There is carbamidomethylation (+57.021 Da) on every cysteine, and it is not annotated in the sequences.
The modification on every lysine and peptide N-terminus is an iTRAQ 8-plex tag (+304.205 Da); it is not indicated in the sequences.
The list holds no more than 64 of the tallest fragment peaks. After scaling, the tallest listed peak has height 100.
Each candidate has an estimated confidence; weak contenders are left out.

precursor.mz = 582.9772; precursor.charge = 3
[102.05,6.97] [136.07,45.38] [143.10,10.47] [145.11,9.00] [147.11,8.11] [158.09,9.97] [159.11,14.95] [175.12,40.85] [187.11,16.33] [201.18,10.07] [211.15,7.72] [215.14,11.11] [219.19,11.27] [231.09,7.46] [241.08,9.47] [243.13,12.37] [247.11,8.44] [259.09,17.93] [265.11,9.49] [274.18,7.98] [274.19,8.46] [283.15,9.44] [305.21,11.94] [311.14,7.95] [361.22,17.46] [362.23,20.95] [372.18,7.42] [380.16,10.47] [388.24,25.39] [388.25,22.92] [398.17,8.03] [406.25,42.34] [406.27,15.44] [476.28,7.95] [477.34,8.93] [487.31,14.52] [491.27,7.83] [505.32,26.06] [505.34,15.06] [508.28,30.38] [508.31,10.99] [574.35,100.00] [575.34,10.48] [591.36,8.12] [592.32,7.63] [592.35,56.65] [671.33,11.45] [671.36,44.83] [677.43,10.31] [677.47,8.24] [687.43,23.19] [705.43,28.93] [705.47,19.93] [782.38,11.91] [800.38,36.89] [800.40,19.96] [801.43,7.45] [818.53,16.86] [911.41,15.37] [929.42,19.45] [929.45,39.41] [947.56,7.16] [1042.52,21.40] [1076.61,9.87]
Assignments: 175.12 y1+ | 274.19 y2+ | 361.22 y3+ | 508.28 y4+ | 671.36 y5+ | 800.40 y6+ | 929.42 y7+ | 1042.52 y8+ | 406.25 b1+ | 505.32 b2+ | 592.35 b3+ | 705.43 b4+ | 818.53 b5+ | 947.56 b6+ | 1076.61 b7+ | 158.09 y1-NH3+ | 491.27 y4-NH3+ | 782.38 y6-H2O+ | 911.41 y7-H2O+ | 487.31 b2-H2O+ | 574.35 b3-H2O+ | 687.43 b4-H2O+ | 477.34 a2+ | 159.11 int. VS-CO | 187.11 int. VS | 215.14 int. LE-CO | 231.09 int. EE-CO | 241.08 int. EE-H2O | 243.13 int. LE | 259.09 int. EE | 311.14 int. YF | 372.18 int. LEE | 380.16 int. YFS-H2O | 398.17 int. YFS | 102.05 immonium E | 136.07 immonium Y | 305.21 tag ion | 575.34 b3-H2O+ iso1
Putative peptide: TVSLLEEYFSVR, probability 99%
Mods: only the fixed ones; Observed mass: 1745.910 Da

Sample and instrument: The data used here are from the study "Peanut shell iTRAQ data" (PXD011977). Sample species: Arachis hypogaea. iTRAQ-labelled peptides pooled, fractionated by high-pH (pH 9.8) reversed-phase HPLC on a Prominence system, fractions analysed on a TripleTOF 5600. Sample details: run type: fraction series; material: shell; extract: high-pH reversed-phase peptide fraction; itraq channels: mixed treatment conditions. For digestion, trypsin was used. The instrument used was TripleTOF 5600.